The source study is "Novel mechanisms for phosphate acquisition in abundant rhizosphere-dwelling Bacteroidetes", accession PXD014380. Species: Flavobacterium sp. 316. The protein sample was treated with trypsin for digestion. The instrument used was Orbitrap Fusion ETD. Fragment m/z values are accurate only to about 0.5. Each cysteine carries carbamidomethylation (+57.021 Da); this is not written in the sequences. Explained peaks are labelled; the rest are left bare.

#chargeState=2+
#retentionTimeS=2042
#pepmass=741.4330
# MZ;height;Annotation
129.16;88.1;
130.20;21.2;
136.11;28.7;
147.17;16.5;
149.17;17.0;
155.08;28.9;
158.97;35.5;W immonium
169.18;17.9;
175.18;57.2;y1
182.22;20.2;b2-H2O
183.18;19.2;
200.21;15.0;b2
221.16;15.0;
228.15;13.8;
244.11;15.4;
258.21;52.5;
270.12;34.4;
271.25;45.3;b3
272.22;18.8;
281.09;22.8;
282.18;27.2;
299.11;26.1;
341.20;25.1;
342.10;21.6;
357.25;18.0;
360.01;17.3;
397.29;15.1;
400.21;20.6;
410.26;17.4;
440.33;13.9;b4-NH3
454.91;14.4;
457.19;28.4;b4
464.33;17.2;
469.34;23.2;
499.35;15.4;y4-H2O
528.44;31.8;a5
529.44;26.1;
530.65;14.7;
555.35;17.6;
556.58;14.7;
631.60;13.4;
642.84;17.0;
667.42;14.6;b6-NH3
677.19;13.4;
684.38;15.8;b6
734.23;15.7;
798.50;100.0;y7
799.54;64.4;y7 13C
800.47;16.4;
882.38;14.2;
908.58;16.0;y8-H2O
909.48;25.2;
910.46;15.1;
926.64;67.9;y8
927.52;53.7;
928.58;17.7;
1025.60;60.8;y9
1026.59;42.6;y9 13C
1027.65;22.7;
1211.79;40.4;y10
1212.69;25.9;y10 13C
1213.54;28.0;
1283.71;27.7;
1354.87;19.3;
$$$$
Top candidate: KAAWVQPALKVDR [very high, 99%]
Modified residues: none
Molecular formula: C68H112N20O17
Mass error: +0.0 ppm
Explained intensity: 41%
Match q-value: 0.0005
Source protein: Dihydroxy-acid dehydratase (ilvD, A0AAC9D341)
Protein positions: 524-536